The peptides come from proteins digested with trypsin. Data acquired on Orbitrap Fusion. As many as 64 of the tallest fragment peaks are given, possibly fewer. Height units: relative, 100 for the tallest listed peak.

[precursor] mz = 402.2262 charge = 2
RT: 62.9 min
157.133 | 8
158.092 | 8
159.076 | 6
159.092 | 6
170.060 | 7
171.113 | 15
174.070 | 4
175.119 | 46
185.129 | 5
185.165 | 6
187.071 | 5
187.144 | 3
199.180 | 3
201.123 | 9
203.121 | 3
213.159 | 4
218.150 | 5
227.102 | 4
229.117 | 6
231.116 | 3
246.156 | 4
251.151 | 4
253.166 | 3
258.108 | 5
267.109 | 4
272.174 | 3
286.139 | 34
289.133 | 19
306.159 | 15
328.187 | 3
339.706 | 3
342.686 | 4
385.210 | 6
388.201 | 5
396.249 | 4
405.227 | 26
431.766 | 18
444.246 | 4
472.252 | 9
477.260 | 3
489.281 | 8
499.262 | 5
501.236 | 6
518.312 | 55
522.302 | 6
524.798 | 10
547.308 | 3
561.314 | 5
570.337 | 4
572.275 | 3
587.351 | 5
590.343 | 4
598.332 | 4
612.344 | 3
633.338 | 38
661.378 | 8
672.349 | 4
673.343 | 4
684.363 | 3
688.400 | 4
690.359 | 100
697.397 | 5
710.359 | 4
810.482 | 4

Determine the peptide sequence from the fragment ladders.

Precursor at m/z 402.2262 and 2+, hence neutral mass 802.438 Da.

Start at 19.018 (water plus a proton) and follow the y series from the C-terminus:
y1 175.119: +156.101 = R
y2 306.159: +131.040 = M
y3 405.227: +99.068 = V
y4 518.312: +113.085 = L/I
y5 633.338: +115.026 = D
y6 690.359: +57.021 = G
Delta (MH+ - last y): 113.09 = L/I

b series, read from the N-terminus, beginning at a proton (1.007):
b2 171.113: +170.106 = maybe A + V, or G + L/I; order not shown
b3 286.139: +115.026 = D

The peptide matched here is LGDLVMR; its mass is calculated as 802.437 Da. These steps cannot tell L from I.

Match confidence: high
Peak assignments: y6 at 690.359, y4 at 518.312, y1 at 175.119, y5 at 633.338, b3 at 286.139, y3 at 405.227, y2-17 at 289.133, y2 at 306.159, b2 at 171.113, int DL-28 at 201.123, y1-17 at 158.092, int LV-28 at 185.165, int GDLV at 385.210, int DL at 229.117, y3-17 at 388.201, y6-18 at 672.349, int LV at 213.159, int DLV at 328.187, int VM-28 at 203.121, int VM at 231.116